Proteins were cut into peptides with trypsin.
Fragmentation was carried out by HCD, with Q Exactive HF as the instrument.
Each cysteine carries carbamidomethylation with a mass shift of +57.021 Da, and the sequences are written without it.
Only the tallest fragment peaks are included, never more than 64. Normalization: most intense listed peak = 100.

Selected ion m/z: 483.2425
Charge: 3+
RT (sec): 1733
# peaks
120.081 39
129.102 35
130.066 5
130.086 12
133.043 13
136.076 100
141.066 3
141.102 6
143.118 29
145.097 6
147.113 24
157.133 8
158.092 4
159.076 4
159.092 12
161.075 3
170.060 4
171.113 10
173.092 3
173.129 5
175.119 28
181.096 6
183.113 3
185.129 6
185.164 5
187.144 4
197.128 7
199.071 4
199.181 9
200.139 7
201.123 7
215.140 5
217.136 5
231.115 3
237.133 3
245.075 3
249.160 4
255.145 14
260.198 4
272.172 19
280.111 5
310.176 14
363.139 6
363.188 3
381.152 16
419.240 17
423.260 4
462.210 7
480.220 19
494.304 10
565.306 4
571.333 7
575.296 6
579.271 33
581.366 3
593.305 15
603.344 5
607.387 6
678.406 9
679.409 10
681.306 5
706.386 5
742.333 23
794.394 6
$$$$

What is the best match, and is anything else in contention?
ENHVIIYCFPR (almost certain, 99%)

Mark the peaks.
136.076 -> Y immonium, 120.081 -> F immonium, 579.271 -> y4, 175.119 -> y1, 742.333 -> y5, 272.172 -> y2, 480.220 -> b4, 419.240 -> y3, 381.152 -> b3, 593.305 -> b5, 255.145 -> y2-NH3, 133.043 -> C(cam) immonium, 462.210 -> b4-H2O, 575.296 -> b5-H2O, 363.139 -> b3-H2O, 706.386 -> b6, 158.092 -> y1-NH3, 565.306 -> a5, 237.133 -> int HV

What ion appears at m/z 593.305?
m/z 593.305 is b5: the first 5 residues (ENHVI), charge 1+.

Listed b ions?
b3, b4, b5 and b6.

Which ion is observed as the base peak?
The annotation at m/z 136.076 is Y immonium, which stands for the immonium ion of tyrosine.

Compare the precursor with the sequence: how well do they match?
Against the calculated m/z of 483.2432, the error is -1.5 ppm.